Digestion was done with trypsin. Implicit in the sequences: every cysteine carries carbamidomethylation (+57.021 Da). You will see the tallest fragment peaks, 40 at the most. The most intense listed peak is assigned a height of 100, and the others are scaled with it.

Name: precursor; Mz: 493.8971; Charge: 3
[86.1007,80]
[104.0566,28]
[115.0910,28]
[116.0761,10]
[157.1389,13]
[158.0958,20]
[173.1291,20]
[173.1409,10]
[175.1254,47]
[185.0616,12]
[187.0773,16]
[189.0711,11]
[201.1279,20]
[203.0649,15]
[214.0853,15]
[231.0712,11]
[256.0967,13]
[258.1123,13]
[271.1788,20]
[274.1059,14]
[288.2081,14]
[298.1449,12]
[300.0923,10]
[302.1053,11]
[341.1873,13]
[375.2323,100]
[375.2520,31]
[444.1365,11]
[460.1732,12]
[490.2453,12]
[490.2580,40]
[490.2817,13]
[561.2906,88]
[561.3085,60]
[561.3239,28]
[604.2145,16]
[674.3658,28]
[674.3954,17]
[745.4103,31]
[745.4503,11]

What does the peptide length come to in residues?
Residue count: 15.

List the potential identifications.
AADDSSGMAIADSLR (0.99)

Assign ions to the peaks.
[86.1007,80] unassigned
[104.0566,28] unassigned
[115.0910,28] a2
[116.0761,10] unassigned
[157.1389,13] unassigned
[158.0958,20] y1-NH3
[173.1291,20] int. SL-CO
[173.1409,10] unassigned
[175.1254,47] y1
[185.0616,12] unassigned
[187.0773,16] unassigned
[189.0711,11] int. GM
[201.1279,20] int. SL
[203.0649,15] int. DS
[214.0853,15] unassigned
[231.0712,11] unassigned
[256.0967,13] int. ADS-H2O
[258.1123,13] b3
[271.1788,20] y2-NH3
[274.1059,14] int. ADS
[288.2081,14] y2
[298.1449,12] unassigned
[300.0923,10] unassigned
[302.1053,11] unassigned
[341.1873,13] unassigned
[375.2323,100] y3
[375.2520,31] unassigned
[444.1365,11] unassigned
[460.1732,12] b5
[490.2453,12] unassigned
[490.2580,40] y4
[490.2817,13] unassigned
[561.2906,88] y5
[561.3085,60] unassigned
[561.3239,28] unassigned
[604.2145,16] b7
[674.3658,28] unassigned
[674.3954,17] y6
[745.4103,31] y7
[745.4503,11] unassigned

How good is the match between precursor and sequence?
Referenced to the computed m/z of 493.8963, the error is +1.6 ppm.

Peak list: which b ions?
b3, b5 and b7.